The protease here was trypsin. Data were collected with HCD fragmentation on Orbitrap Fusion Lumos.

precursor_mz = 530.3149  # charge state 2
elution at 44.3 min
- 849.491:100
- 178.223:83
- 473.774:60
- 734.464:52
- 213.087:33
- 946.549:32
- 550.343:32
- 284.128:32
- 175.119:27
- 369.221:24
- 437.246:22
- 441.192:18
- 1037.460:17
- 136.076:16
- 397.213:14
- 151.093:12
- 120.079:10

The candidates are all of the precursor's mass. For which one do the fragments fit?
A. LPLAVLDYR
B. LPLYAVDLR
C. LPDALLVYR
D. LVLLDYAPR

It's C: LPDALLVYR.

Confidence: very high, 99%
Annotated peaks: y7+ 849.49, y8++ 473.77, y6+ 734.46, y8+ 946.55, y4+ 550.34, int(PDA) 284.13, y1+ 175.12, y3+ 437.25, Y immonium 136.08, b4+ 397.21